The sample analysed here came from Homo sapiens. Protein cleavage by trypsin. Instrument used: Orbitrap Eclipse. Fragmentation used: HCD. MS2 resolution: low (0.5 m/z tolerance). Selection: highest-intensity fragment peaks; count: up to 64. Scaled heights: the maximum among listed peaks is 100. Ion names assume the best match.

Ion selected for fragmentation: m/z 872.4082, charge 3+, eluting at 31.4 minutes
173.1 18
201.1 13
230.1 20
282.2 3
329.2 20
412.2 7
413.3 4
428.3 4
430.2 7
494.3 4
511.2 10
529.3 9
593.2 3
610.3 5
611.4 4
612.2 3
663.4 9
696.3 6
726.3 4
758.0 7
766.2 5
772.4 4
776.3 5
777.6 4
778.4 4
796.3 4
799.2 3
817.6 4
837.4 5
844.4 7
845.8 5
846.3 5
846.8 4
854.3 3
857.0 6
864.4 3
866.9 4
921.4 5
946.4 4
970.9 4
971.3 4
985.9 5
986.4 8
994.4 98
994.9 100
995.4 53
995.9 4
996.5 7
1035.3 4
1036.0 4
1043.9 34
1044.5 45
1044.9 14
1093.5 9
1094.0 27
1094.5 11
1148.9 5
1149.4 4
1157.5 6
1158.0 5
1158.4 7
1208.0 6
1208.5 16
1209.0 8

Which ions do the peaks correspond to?
921.4 [y7+]; 817.6 [y13++]; 845.8 [y14++ +G]; 994.4 [y17++ +PAE]; 1044.5 [y18++ +V]; 1094.0 [y19++ +V]; 1157.5 [y20++ +Q]; 1208.5 [y21++ +T]; 201.1 [b2+ +TV]; 430.2 [b4+ +TQ]; 529.3 [b5+ +V]; 412.2 [b4-H2O+]; 511.2 [b5-H2O+]; 610.3 [b6-H2O+]; 173.1 [a2+]; 663.4 [y5+ or y17+++]

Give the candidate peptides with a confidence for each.
  TVTQVVPAEGQENGQREEEEEEK (confident)